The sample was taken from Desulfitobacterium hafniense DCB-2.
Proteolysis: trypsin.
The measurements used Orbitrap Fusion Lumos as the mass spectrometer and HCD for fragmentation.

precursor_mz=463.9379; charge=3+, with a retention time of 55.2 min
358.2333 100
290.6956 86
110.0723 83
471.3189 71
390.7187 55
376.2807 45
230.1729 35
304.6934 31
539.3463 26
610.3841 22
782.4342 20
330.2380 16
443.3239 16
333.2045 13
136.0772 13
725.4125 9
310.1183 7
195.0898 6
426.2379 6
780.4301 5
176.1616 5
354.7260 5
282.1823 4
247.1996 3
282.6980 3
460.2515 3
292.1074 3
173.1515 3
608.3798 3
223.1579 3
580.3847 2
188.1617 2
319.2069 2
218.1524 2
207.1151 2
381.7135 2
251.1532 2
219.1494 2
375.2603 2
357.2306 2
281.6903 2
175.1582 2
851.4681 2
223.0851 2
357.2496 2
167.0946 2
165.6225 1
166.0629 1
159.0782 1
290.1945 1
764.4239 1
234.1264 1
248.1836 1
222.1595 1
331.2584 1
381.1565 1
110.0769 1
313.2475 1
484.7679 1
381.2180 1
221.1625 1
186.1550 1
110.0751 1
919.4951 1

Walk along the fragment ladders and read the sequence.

The neutral mass of the precursor (m/z 463.9379, 3+) is 1388.792 Da.

y-ion series, C-terminus onward, starting at 19.018 (water plus a proton):
y1 376.2807: +357.2629 = K(+229.16)
y2 539.3463: +163.0656 = Y
y3 610.3841: +71.0378 = A
y4 725.4125: +115.0284 = D
y5 782.4342: +57.0217 = G
y6 919.4951: +137.0609 = H
Subtracting the last y ion from MH+: 470.30 = possibly L/I + Q, after taking off the terminal +229.16 (order not shown)

Beginning at a proton (1.007), read the b ions from the N-terminus:
b1 358.2333: +357.2260 = Q with the terminal +229.16
b2 471.3189: +113.0856 = L/I
b3 608.3798: +137.0609 = H
b5 780.4301: +172.0503 = possibly D + G (order not shown)
b6 851.4681: +71.0380 = A
Taking water and the last b ion from MH+ leaves 520.32 = possibly K(+229.16) + Y (order not shown)

This spectrum was matched to (tmt)-QLHGDAYK(tmt), which has a computed mass of 1388.782 Da. Note that the steps do not separate L from I.

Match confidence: high
Fragment annotation:
immonium H	110.07
immonium Y	136.08
HG-CO internal	167.09
HG internal	195.09
LH-CO internal	223.16
intact tag	230.17
LH internal	251.15
b3(2+)	304.69
HGD internal	310.12
a1	330.24
b4(2+)	333.20
b1	358.23
y1	376.28
HGDA internal	381.16
b5-H2O(2+)	381.71
b5(2+)	390.72
b6(2+)	426.24
a2	443.32
y6(2+)	460.25
b2	471.32
y2	539.35
a3	580.38
b3	608.38
y3	610.38
y4	725.41
y5-H2O	764.42
b5	780.43
y5	782.43
b6	851.47
y6	919.50